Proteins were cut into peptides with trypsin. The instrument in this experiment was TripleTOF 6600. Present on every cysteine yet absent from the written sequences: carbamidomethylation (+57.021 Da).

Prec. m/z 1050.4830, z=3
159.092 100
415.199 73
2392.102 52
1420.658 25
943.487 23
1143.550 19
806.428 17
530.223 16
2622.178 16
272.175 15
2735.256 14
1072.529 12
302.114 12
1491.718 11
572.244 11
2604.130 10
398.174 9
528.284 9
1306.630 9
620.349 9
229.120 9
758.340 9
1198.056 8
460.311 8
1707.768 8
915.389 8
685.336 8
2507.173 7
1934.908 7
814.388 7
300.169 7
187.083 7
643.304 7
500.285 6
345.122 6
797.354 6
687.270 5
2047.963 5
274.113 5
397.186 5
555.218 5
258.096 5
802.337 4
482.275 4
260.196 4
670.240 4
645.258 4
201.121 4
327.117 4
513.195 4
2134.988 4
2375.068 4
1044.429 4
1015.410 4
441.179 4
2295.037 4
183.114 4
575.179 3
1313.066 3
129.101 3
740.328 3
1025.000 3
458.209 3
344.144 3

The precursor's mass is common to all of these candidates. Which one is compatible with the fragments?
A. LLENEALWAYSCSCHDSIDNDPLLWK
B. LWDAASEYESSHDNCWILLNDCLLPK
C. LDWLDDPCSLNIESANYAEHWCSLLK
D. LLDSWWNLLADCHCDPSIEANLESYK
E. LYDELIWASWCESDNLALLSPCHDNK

Candidate C. The matched b and y ions number 0 for A, 3 for B, 25 for C, 1 for D and 0 for E.

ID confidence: 99%
Peak labels:
129.101 y1-H2O+
159.092 imm(W)
201.121 a2+
229.120 b2+
260.196 y2+
272.175 WL-CO internal
300.169 WL internal
302.114 DW internal
344.144 LDD internal
345.122 PCS internal
397.186 b3-H2O+
415.199 b3+
458.209 PCSL internal
460.311 y4+
500.285 a4+
528.284 b4+
530.223 DWLD internal
620.349 y5+
643.304 b5+
685.336 PCSLNI internal
740.328 b6-H2O+
758.340 b6+
806.428 y6+
943.487 y7+
1015.410 b8+
1072.529 y8+
1143.550 y9+
1306.630 y10+
1420.658 y11+
1491.718 y12+
1707.768 y14+
1934.908 y16+
2047.963 y17+
2134.988 y18+
2295.037 y19+
2375.068 y20-NH3+
2392.102 y20+
2507.173 y21+
2604.130 y22-H2O+
2622.178 y22+
2735.256 y23+